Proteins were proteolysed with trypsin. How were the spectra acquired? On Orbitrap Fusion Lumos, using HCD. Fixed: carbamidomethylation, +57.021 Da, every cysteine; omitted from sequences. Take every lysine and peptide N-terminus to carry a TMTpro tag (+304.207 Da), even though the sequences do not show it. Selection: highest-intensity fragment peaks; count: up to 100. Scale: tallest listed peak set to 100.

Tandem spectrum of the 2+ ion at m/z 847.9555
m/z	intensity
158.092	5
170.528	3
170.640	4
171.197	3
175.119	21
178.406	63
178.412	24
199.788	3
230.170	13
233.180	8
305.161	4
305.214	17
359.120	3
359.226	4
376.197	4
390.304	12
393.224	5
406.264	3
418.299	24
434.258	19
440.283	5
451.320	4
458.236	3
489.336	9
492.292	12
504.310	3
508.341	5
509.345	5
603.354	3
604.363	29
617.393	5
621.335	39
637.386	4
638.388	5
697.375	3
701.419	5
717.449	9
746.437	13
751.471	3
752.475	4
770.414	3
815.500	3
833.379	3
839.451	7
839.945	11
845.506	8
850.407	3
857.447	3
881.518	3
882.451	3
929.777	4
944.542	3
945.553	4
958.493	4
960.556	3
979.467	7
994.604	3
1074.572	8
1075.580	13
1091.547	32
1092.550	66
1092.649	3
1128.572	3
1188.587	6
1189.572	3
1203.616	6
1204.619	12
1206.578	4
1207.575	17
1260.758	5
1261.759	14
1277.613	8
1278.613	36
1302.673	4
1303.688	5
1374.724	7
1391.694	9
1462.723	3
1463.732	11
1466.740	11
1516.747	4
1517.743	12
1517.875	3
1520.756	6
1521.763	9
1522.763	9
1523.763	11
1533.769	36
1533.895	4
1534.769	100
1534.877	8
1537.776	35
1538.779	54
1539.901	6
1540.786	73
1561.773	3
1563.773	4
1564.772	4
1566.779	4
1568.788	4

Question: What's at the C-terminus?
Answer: That is arginine (R).

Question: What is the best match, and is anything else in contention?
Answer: LADLQNDEVAFR [very high, 99%]

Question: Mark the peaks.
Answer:
175.119 y1
393.224 y3
492.292 y4
621.335 y5
850.407 y7
1091.547 y9
1206.578 y10
1277.613 y11
418.299 b1
489.336 b2
604.363 b3
717.449 b4
845.506 b5
1074.572 b7
1203.616 b8
158.092 y1-NH3
305.161 y2-NH3
376.197 y3-NH3
833.379 y7-NH3
390.304 a1
359.120 internal NDE
305.214 intact tag

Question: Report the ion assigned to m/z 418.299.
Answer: The identity of the m/z 418.299 peak is b1: the first residue (L), charge 1+.